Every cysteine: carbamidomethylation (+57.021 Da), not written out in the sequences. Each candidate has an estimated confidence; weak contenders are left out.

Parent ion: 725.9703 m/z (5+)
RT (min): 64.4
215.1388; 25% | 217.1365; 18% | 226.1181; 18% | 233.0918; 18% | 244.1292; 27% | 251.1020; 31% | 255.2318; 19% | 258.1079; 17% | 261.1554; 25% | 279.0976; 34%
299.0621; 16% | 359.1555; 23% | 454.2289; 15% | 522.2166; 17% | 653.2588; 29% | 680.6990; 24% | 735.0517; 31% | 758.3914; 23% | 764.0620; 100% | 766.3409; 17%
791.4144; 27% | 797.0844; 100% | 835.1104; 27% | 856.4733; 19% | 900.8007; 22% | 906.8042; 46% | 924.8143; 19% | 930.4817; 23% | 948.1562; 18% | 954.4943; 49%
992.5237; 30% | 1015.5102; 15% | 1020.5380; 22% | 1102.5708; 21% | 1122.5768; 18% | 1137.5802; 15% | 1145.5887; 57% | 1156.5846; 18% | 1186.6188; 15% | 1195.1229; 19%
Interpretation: YDSGVMLAADTLVSYGSMARYQNIERVFKVNK (90%)
Molecular formula: C160H253N43O49S2 | Theoretical neutral mass: 3624.8069 Da | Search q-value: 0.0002 | Organism: Drosophila melanogaster | Order taken from the database: Y1-D2, S3-V5, D10-L12, G16-V30, N31-K32
Assignments:
- 261.1554: y2
- 1020.5380: y17++
- 680.6990: y17+++
- 735.0517: y18+++
- 1145.5887: y19++
- 764.0620: y19+++
- 1195.1229: y20++
- 797.0844: y20+++
- 906.8042: y23+++
- 930.4817: y24+++
- 279.0976: b2
- 522.2166: b5
- 653.2588: b6
- 766.3409: b7
- 244.1292: y2-NH3
- 1186.6188: y20-NH3++
- 251.1020: a2
- 215.1388: int TL
- 258.1079: int AAD
- 359.1555: int DSGV

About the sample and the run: The sample derives from Drosophila melanogaster. The peptides come from proteins digested with trypsin. The instrument was Orbitrap Eclipse, and the fragmentation method was HCD.